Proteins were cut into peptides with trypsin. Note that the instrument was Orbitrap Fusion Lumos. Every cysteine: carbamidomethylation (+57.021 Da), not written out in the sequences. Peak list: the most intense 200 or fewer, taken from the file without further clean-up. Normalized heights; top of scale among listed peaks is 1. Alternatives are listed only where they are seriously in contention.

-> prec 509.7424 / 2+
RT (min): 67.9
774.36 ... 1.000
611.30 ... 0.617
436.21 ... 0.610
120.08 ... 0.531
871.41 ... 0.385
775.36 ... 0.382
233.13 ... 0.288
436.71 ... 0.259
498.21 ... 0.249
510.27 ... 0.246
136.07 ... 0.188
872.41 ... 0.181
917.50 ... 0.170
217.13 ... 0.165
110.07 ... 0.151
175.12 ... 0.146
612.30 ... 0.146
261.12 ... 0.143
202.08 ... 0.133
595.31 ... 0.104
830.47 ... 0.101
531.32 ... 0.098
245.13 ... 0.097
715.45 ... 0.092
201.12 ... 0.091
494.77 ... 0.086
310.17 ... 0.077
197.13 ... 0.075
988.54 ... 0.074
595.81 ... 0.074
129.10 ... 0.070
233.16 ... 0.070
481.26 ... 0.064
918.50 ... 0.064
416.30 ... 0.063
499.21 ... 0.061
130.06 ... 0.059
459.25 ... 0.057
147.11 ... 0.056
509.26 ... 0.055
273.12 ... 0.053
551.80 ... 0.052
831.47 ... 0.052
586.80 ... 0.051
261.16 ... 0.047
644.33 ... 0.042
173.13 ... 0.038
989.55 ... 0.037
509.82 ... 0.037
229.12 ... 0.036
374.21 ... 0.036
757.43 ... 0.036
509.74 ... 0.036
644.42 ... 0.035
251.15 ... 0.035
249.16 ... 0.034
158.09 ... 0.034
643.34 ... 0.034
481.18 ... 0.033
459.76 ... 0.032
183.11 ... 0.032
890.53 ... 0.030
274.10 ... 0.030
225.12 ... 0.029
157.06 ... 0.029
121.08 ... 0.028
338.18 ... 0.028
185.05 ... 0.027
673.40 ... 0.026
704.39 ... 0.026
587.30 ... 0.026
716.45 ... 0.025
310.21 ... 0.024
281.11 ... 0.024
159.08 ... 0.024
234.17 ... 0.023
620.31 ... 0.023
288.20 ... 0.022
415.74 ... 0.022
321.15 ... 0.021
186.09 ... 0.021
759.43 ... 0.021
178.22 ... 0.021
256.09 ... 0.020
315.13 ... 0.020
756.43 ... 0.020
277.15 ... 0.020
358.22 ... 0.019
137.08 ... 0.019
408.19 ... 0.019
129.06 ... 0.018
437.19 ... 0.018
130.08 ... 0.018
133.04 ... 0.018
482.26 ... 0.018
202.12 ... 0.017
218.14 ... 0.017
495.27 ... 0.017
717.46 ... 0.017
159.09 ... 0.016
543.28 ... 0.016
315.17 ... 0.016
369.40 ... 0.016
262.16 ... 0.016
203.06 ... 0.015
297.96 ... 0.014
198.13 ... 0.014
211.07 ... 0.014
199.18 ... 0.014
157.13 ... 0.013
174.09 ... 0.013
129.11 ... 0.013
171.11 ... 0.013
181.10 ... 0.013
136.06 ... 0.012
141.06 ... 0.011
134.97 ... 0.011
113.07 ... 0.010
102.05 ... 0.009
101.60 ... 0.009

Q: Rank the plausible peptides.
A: FPYLCYR
Match confidence: 99%

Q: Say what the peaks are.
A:
774.36	y5
611.30	y4
436.21	y6(2+)
120.08	imm(F)
871.41	y6
775.36	y5 isotope
233.13	internal PY-CO
436.71	y6(2+) isotope
498.21	y3
136.07	imm(Y)
872.41	y6 isotope
217.13	a2
175.12	y1
612.30	y4 isotope
261.12	internal PY
245.13	b2
499.21	y3 isotope
374.21	internal PYL
509.74	precursor(2+)
249.16	internal YL-CO
158.09	y1-NH3
481.18	y3-NH3
121.08	imm(F) isotope
338.18	y2
321.15	y2-NH3
277.15	internal YL
137.08	imm(Y) isotope
408.19	b3
437.19	internal YLC
133.04	imm(C(cam))
218.14	a2 isotope